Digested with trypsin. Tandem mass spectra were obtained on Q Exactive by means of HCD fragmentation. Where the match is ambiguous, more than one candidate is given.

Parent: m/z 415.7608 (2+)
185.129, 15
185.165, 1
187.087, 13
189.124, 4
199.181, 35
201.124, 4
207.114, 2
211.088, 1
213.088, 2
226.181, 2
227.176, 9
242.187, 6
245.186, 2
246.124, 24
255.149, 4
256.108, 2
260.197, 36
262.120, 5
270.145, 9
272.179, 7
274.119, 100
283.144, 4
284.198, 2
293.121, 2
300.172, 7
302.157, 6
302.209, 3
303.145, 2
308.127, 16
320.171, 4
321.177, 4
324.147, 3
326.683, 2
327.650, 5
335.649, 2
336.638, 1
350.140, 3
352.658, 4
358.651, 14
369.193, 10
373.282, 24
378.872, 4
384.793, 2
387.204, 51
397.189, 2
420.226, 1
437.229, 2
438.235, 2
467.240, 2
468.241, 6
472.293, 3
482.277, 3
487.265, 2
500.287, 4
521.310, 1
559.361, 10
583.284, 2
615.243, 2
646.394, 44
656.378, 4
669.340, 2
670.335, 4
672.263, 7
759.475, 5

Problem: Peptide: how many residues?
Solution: A total of 7 residues.

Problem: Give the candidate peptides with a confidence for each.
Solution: {"ALSWLLK": "confident"}

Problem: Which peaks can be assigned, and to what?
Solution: 260.197 = y2, 373.282 = y3, 559.361 = y4, 646.394 = y5, 759.475 = y6, 185.129 = b2, 242.187 = y2-H2O, 369.193 = int LSW-H2O, 387.204 = int LSW, 500.287 = int LSWL

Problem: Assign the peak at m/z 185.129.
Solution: The ion b2 accounts for m/z 185.129: the first 2 residues (AL), charge 1+.

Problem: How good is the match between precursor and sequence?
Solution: Against the calculated m/z of 415.7604, the error is +1.0 ppm.

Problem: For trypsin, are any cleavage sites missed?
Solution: Zero.

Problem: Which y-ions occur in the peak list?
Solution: y2, y3, y4, y5 and y6.